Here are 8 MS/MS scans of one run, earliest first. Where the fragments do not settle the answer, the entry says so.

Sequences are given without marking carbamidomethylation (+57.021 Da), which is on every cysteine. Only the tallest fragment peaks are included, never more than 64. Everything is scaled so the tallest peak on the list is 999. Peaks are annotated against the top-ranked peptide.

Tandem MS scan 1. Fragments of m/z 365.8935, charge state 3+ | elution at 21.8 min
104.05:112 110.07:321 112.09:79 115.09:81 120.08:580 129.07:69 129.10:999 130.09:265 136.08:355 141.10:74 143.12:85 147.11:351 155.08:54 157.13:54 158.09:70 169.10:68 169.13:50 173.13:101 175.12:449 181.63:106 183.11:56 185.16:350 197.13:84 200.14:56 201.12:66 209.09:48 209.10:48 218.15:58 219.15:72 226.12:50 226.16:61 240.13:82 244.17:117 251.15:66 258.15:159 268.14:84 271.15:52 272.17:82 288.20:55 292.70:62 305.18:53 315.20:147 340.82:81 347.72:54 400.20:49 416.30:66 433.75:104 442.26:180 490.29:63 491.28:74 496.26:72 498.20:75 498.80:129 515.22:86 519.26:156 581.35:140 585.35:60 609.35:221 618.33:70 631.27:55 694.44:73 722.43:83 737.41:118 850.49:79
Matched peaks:
- y1, 147.11
- y4++, 244.17
- b2, 271.15
- b5, 609.35
- b5++, 305.18
- b6, 722.43
- y1-H2O, 129.10
- y1-NH3, 130.09
- a5, 581.35
- a6, 694.44
- Imm-R-NH3, 112.09
Peptide: RNLQPINLK (35%); else VIQLVRDPR (15%); else other (50%)
Probable co-eluting peptide: QRDDIMINRPAK [z=4] - y2 218.15, y3 315.20, b3 400.20, b4 515.22, y5 585.35

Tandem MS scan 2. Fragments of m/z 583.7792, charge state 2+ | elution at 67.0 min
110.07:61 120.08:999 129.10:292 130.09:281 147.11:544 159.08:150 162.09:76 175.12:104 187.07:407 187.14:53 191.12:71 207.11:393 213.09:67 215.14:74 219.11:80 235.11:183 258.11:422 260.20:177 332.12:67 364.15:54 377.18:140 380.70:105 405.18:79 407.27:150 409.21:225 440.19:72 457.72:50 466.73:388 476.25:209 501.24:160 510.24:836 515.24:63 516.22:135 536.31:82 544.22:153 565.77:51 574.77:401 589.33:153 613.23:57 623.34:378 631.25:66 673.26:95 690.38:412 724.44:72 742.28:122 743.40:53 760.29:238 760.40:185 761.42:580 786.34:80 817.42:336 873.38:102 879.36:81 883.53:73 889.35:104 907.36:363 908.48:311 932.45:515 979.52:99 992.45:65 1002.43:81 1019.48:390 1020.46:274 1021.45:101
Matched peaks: none made
Peptide: unknown

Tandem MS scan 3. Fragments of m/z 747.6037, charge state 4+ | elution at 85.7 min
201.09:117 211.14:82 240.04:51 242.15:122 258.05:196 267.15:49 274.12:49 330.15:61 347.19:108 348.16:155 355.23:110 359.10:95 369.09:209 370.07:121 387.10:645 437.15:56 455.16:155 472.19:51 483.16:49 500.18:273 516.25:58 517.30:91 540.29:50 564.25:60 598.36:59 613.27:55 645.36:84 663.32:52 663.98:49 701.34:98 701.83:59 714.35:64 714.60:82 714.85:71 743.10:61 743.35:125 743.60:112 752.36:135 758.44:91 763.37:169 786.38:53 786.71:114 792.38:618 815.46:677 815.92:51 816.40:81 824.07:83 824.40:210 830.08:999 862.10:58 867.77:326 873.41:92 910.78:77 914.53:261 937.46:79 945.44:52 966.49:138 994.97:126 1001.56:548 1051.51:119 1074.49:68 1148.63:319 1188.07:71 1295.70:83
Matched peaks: none made
Peptide: no peptide assigned
Some peaks fit a peptide that may have been co-isolated: EAFFSVGLQGIAEK [z=2] - b2 201.09, y3 347.19, b3 348.16, y5 517.30, y6 645.36, y7 758.44, y8 815.46, y9 914.53, y10 1001.56, y11 1148.63, y12 1295.70

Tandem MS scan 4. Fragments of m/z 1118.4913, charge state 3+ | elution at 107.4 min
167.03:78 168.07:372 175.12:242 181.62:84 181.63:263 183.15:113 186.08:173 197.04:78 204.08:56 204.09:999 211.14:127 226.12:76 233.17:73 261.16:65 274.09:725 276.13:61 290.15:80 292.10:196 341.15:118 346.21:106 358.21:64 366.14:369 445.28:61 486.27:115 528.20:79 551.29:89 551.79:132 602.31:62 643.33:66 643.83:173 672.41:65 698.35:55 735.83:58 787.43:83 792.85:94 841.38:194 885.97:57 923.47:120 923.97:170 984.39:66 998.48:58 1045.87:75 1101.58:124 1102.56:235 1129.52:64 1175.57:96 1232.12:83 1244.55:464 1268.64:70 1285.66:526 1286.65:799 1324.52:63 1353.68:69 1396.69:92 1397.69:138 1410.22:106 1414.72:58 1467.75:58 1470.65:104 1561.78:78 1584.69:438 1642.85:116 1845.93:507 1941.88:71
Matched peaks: none made
Peptide: unassigned

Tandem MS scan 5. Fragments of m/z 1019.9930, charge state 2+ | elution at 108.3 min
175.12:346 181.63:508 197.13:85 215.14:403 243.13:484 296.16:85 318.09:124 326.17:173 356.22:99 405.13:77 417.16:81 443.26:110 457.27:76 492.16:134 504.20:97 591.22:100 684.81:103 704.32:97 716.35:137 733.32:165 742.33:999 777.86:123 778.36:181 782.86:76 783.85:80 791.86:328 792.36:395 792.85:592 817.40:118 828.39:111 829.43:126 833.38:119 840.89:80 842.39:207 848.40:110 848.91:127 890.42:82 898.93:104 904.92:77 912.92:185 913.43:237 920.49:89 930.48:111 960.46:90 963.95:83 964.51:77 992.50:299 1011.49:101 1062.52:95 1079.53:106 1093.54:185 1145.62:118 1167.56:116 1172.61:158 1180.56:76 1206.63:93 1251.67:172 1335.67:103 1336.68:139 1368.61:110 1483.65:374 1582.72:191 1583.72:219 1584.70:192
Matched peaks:
- y9, 1093.54
- y13, 1483.65
- y13++, 742.33
- y14, 1582.72
- y14++, 791.86
- y15++, 842.39
- y16++, 898.93
- b2, 243.13
- b3, 356.22
- b4, 457.27
- y13-H2O++, 733.32
- y14-H2O++, 782.86
- y15-H2O++, 833.38
- y16-NH3++, 890.42
- a2, 215.14
- y14++ isotope, 792.36
- y14 isotope, 1583.72
Peptide: IEITVGSDMTNQM(ox)QQLSK (45%); else other (55%)

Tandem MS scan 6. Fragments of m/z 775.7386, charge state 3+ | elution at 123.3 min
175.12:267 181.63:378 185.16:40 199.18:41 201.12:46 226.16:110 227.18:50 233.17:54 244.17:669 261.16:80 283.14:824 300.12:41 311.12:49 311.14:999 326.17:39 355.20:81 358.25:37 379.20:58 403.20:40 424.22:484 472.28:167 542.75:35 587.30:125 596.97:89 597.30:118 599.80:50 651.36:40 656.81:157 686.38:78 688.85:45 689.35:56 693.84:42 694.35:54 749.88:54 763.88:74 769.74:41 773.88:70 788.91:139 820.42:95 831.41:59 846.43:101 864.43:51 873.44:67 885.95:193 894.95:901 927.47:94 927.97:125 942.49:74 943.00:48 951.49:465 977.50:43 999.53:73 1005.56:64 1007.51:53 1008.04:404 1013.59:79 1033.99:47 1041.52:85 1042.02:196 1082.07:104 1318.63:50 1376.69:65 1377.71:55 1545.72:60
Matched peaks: none made
Peptide: none found

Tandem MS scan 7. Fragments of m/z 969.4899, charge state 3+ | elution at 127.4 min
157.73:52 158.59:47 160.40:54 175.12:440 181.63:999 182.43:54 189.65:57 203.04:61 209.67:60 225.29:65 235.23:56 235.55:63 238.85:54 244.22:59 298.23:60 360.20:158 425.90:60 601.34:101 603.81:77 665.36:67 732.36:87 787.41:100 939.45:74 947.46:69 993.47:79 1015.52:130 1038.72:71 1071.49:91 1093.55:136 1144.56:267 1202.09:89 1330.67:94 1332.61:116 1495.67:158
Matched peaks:
- y1, 175.12
- y3, 360.20
- y6, 601.34
- y8, 787.41
- y10, 1015.52
- y11, 1144.56
- y13, 1330.67
- b9, 993.47
Peptide: VAEFFQGVDVIVNASSVEDIDAGAIGQR (90%)
Calculated mass: 2905.4458 Da | Stretches of unproven order: V1-D9, V10-S15, S16-V17, D19-I20, D21-A22, G23-I25, G26-Q27

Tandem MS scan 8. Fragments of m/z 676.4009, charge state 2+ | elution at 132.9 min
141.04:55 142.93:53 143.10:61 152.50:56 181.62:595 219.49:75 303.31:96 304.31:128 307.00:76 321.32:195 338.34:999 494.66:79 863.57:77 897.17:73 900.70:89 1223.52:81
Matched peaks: none made
Peptide: no reliable match

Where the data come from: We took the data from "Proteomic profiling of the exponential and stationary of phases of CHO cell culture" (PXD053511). Taxonomy: Cricetulus griseus. The sample: strain: CHO-K1GS (non-antibody producing); material: cell pellet; medium: CD FortiCHO with 4 mM L-glutamine; treatment: cycloheximide before harvest; dose: 100 µg/ml for 5 min; time: 96 h (exponential phase). Digestion protease: trypsin. MS instrument: Orbitrap Eclipse | fragmentation: HCD.